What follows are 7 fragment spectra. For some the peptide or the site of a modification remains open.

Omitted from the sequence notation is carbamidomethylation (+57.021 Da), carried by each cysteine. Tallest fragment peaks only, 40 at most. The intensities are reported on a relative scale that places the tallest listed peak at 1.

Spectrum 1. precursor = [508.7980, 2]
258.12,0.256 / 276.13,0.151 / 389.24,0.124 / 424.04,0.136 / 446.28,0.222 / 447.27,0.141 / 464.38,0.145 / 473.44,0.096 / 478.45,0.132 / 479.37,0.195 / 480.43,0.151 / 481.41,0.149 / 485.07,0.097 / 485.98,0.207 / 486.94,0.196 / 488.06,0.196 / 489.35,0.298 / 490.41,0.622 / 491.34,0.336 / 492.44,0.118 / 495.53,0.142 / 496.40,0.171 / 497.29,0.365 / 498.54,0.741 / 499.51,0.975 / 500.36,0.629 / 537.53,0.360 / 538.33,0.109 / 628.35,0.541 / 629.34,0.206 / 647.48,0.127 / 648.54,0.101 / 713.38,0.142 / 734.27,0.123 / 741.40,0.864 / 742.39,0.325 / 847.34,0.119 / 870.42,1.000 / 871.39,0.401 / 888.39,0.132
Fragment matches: 276.13 (y2); 389.24 (y3); 497.29 (b4); 628.35 (b5); 741.40 (b6); 870.42 (b7); 258.12 (y2-H2O); 479.37 (b4-H2O); 713.38 (a6); 499.51 (precursor-H2O^2+); 629.34 (b5 isotope); 742.39 (b6 isotope); 871.39 (b7 isotope)
Proposed sequence: RVLQMLEK
Reliability: probable, 85%
Lower-ranked matches: other, unlikely, 15%
Elemental formula: C44H81N13O12S | Precursor mass error: -3.3 ppm

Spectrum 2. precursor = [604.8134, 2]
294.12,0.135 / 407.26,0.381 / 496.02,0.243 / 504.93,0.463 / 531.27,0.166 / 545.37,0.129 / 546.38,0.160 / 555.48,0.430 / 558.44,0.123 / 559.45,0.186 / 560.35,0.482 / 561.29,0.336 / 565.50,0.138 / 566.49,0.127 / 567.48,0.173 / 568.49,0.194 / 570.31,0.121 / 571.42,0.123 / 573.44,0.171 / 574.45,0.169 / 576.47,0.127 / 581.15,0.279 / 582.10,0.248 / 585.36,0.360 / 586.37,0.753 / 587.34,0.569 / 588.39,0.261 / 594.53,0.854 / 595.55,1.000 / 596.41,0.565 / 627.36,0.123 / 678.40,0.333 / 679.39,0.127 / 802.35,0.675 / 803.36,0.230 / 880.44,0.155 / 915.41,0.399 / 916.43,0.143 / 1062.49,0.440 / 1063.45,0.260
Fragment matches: 294.12 (y2); 407.26 (y3); 678.40 (y5); 880.44 (y7); 504.93 (y8^2+); 555.48 (y9^2+); 531.27 (b5); 802.35 (b7); 915.41 (b8); 1062.49 (b9); 546.38 (y9-H2O^2+); 595.55 (precursor-H2O^2+); 679.39 (y5 isotope); 803.36 (b7 isotope); 916.43 (b8 isotope); 1063.45 (b9 isotope)
Proposed sequence: VTQSDRDLFK
Reliability: probable, 95%
Elemental formula: C52H85N15O18 | Precursor mass error: -6.2 ppm

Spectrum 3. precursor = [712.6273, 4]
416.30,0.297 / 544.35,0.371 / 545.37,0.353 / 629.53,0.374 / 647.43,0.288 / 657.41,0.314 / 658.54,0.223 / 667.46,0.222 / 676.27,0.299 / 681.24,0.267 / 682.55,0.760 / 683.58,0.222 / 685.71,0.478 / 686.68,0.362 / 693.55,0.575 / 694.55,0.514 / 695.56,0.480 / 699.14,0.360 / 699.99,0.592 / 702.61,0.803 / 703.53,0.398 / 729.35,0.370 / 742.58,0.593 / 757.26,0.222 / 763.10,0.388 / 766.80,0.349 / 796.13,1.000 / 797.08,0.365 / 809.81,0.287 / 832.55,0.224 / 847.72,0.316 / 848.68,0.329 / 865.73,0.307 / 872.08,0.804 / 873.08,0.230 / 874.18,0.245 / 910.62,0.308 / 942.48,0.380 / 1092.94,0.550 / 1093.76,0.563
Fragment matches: no ion series assigned
Proposed sequence: none found

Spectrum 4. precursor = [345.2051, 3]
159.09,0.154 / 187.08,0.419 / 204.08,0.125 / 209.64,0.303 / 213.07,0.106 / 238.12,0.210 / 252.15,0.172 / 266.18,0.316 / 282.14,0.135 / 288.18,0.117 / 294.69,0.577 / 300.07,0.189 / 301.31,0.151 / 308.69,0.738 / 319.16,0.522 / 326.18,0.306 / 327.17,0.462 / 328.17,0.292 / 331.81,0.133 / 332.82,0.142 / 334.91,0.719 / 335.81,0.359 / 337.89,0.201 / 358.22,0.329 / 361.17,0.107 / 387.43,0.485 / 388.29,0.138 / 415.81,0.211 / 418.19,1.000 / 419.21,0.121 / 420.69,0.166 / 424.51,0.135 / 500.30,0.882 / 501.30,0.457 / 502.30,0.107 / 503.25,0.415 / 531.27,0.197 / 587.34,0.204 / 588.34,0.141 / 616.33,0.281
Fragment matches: 204.08 (y2); 319.16 (y3); 418.19 (y4); 209.64 (y4^2+); 531.27 (y5); 266.18 (y5^2+); 503.25 (b5); 252.15 (b5^2+); 616.33 (b6); 308.69 (b6^2+); 358.22 (b7^2+); 415.81 (b8^2+); 419.21 (y4 isotope)
Proposed sequence: FKGVALVDGK
Reliability: probable, 90%
Elemental formula: C48H80N12O13 | Precursor mass error: -3.2 ppm

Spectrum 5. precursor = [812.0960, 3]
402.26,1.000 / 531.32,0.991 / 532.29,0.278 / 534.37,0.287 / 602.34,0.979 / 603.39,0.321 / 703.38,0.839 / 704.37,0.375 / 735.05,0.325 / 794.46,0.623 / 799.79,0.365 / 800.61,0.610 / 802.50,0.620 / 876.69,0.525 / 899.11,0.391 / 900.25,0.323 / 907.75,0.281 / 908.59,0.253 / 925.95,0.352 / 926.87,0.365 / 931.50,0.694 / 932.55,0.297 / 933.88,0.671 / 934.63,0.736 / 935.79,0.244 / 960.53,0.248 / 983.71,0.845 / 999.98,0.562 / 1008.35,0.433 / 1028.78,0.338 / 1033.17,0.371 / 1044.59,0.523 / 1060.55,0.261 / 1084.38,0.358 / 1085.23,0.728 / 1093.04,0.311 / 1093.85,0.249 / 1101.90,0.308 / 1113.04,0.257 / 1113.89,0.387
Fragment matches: no ion series assigned
Proposed sequence: no confident match

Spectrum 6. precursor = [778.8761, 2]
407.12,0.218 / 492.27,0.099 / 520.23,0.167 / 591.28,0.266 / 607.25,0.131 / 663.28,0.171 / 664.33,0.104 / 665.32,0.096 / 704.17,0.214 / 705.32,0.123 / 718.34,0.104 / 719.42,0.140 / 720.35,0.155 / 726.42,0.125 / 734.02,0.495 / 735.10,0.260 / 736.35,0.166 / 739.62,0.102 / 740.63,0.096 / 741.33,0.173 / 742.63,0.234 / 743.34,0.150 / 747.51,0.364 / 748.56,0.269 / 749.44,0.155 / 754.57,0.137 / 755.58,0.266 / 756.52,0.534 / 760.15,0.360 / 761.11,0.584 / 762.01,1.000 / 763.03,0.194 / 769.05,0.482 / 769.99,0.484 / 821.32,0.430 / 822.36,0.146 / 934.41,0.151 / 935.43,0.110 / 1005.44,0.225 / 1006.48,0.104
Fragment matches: no ion series assigned
Proposed sequence: no peptide assigned

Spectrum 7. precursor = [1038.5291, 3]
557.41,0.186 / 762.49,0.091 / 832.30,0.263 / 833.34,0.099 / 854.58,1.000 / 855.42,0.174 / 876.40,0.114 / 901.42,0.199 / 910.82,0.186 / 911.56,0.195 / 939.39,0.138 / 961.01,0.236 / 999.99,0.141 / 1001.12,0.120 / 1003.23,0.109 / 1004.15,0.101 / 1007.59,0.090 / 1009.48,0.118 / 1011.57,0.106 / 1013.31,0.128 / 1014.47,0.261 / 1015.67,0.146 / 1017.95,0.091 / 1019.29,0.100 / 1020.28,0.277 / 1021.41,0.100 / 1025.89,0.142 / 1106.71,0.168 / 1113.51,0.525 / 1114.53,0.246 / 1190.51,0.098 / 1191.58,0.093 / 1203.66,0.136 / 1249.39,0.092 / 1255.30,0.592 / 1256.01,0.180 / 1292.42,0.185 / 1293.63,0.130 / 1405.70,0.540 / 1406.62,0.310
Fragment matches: no ion series assigned
Proposed sequence: unknown

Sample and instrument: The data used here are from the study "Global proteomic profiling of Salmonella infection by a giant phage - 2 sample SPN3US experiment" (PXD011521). The enzyme used for digestion was trypsin. MS/MS acquired on LTQ Orbitrap Velos. Low-resolution MS/MS; allow 0.5 m/z on fragment masses.